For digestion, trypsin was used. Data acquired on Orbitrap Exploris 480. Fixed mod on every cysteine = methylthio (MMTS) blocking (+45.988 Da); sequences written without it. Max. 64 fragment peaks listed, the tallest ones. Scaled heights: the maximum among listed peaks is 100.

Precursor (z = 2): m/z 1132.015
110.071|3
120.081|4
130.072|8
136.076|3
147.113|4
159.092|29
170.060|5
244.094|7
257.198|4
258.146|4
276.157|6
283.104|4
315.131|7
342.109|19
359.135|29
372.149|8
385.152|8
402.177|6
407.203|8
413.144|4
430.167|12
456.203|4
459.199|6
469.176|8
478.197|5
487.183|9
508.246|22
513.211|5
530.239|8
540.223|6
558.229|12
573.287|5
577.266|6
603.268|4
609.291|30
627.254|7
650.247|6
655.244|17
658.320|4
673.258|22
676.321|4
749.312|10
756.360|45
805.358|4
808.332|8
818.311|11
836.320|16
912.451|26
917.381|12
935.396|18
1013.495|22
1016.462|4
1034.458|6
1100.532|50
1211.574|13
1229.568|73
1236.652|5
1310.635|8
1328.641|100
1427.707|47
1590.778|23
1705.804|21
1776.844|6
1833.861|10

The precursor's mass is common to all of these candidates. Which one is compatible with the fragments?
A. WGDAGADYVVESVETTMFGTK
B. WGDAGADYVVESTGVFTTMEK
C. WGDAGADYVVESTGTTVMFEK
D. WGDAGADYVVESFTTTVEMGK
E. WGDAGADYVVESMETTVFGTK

Option B: WGDAGADYVVESTGVFTTMEK. Matched b and y ions: 17 for A, 22 for B, 19 for C, 17 for D and 17 for E.

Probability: 98%
Ions assigned:
1328.641 → y12+
1229.568 → y11+
1100.532 → y10+
1427.707 → y13+
756.360 → y6+
609.291 → y5+
159.092 → imm. W
359.135 → b3+
912.451 → y8+
1590.778 → y14+
673.258 → b7+
1013.495 → y9+
508.246 → y4+
1705.804 → y15+
935.396 → b9+
655.244 → b7-H2O+
836.320 → b8+
1211.574 → y11-H2O+
917.381 → b9-H2O+
558.229 → b6+
430.167 → b4+
818.311 → b8-H2O+
1833.861 → y17+
530.239 → a6+
808.332 → a8+
1310.635 → y12-H2O+
315.131 → internal DAGA
244.094 → internal GDA
1776.844 → y16+
276.157 → y2+
402.177 → a4+
540.223 → b6-H2O+
1034.458 → b10+
120.081 → imm. F
147.113 → y1+
258.146 → y2-H2O+
136.076 → imm. Y